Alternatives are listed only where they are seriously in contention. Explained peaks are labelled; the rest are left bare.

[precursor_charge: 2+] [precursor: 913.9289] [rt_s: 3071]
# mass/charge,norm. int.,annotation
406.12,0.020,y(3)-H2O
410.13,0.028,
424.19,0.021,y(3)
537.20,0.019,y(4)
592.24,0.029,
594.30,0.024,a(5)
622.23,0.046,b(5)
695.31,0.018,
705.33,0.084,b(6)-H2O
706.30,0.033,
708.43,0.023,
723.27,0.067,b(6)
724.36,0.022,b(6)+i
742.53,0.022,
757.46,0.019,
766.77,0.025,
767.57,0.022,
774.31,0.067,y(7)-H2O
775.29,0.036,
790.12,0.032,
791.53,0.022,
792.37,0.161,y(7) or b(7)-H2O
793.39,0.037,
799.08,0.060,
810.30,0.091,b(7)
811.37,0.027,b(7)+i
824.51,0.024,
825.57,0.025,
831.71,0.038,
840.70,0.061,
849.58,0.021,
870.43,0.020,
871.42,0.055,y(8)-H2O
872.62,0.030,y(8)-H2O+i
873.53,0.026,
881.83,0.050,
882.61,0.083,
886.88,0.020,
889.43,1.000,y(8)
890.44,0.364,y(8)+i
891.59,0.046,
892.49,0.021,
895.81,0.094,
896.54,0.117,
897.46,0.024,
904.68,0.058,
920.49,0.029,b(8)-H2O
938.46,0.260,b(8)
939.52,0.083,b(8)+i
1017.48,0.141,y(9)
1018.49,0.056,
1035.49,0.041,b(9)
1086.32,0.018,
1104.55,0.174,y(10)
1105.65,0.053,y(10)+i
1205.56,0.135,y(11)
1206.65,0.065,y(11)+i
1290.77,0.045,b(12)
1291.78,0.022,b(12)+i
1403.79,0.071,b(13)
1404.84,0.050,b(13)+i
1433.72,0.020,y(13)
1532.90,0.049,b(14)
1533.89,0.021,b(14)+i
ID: VMYDLTSKPPGTIEM[+15.9949]E, 99%
Modifications: oxidation on M15 | Molecular formula: C79H127N17O28S2 | Monoisotopic mass: 1825.8478 Da | Mass error: -2.5 ppm | Bonds covered: 9 of 15 | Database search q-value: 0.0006 | Protein match: GMP synthase [glutamine-hydrolyzing] (guaA, A0A1M6A0E2) | Position in protein: 503-518 | Organism: Butyrivibrio fibrisolvens

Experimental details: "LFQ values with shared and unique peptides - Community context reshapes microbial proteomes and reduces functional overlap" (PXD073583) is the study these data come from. The sample: medium: YCFA medium. Enzymatic digestion was performed using trypsin. The experiment used CID for fragmentation. Fragment tolerance: 0.5 m/z.